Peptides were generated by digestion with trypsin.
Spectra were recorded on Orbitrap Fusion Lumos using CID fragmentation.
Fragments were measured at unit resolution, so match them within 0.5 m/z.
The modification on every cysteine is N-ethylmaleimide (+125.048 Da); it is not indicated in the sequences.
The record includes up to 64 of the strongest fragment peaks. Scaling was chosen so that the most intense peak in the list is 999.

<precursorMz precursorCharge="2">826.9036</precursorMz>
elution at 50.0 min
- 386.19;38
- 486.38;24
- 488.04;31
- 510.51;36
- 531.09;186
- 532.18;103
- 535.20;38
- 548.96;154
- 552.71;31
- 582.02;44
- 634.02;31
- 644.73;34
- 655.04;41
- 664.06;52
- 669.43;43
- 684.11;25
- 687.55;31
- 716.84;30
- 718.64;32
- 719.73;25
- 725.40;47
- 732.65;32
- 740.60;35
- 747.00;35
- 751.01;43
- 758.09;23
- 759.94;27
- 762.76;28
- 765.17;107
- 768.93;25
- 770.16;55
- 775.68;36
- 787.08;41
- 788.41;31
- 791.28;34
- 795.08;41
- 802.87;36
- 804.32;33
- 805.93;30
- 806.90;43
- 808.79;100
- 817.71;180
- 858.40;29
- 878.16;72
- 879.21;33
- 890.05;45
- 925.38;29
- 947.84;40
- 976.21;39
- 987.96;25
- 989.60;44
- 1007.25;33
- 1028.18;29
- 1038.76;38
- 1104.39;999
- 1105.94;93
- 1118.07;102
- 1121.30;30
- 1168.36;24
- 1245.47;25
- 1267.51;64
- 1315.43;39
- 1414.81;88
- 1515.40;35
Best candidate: LGNTYPEITQ(deam)MQTR - 90%; alternatively LGNTYPEITQMQ(deam)TR - 5%
Calculated mass: 1651.7876 Da; Precursor error: +3.1 ppm; Explained intensity: 51%; Cleavages seen: 7 of 13; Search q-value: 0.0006; Order taken from the database: L1-T4, M11-R14
Annotation, taking the likeliest candidate:
| m/z | ion |
|---|---|
| 531.09 | b5-H2O |
| 535.20 | y4 |
| 548.96 | b5 |
| 552.71 | y9^2 |
| 664.06 | y5 |
| 758.09 | b7-NH3 |
| 765.17 | y6 |
| 817.71 | prec-H2O^2 |
| 878.16 | y7 |
| 879.21 | y7 13C |
| 1007.25 | y8 |
| 1104.39 | y9 |
| 1118.07 | b10 |
| 1267.51 | y10 |